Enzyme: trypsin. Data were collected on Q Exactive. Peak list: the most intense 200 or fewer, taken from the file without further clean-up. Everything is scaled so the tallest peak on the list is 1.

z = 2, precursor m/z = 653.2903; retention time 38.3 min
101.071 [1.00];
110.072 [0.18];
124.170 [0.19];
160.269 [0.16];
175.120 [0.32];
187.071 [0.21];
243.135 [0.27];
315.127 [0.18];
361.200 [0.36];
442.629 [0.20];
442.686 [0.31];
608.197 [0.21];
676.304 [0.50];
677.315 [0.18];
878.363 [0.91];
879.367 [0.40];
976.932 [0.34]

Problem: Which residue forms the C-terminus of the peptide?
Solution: The residue is arginine (R).

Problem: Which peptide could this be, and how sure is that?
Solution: ADQISDGEEWR
Match confidence: high

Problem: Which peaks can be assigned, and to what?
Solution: 101.07 Imm-Q | 175.12 y_1 | 187.07 b_2 | 315.13 b_3 | 361.20 y_2 | 676.30 y_5 | 878.36 y_7 | 879.37 y_7 isotope

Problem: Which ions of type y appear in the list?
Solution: y1, y2, y5 and y7.

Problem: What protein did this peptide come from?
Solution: Uncharacterized protein (HMPREF9195_00314, A0AA87NRV3, Treponema medium), residues 93 to 103.

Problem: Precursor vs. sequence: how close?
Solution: Using the theoretical m/z of 653.2889, one obtains an error of +2.1 ppm.

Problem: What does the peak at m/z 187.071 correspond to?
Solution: m/z 187.071 is identified as b_2, representing the first 2 residues (AD), charge 1+.